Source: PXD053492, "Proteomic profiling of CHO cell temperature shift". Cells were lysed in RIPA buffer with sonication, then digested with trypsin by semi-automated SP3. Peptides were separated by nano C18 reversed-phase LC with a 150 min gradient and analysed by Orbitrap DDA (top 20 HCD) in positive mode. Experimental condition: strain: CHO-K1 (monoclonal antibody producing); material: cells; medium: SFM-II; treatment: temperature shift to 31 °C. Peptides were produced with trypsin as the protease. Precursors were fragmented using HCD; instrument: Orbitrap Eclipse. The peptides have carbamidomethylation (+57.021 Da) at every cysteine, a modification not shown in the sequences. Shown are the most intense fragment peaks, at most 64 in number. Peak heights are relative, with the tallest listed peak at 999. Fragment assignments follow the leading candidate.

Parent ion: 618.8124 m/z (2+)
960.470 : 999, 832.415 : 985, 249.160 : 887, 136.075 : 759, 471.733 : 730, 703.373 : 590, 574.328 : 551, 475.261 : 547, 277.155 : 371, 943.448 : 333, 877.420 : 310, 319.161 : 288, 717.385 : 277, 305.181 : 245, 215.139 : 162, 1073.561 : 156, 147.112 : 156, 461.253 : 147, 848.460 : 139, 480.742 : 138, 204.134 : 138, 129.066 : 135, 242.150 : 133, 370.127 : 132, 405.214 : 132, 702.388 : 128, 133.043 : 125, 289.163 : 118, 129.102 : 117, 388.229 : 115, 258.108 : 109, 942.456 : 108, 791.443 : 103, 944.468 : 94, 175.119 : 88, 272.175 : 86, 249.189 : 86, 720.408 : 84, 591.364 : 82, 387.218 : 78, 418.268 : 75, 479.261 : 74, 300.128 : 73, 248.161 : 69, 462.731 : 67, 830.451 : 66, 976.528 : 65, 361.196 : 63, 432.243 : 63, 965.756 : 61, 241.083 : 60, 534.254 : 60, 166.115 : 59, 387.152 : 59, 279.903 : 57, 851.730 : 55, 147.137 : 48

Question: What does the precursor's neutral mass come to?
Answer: 1235.610 Da; that is (m/z − 1.00728) times 2.

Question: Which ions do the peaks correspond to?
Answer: y1+ = 175.119; y2+ = 289.163; y3+ = 388.229; y4+ = 475.261; y5+ = 574.328; y6+ = 703.373; y7+ = 832.415; y8+ = 960.470; y8++ = 480.742; y9+ = 1073.561; b2+ = 277.155; b3+ = 405.214; b4+ = 534.254; y8-H2O+ = 942.456; y8-NH3+ = 943.448; y8-H2O++ = 471.733; a2+ = 249.160; internal LQ = 242.150; internal QE = 258.108; internal QEE = 387.152; imm. Y = 136.075

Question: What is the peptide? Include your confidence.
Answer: YLQEEVSVNR (confident)
Likely co-fragmented peptide: EIVHIQAGQCGNQIGTK/3 at m/z 618.32, with y1+ = 147.112; y2+ = 248.161; y3+ = 305.181; y4+ = 418.268; b4+ = 479.261; y7+ = 717.385; b6+ = 720.408; b7+ = 791.443; b8+ = 848.460; y8+ = 877.420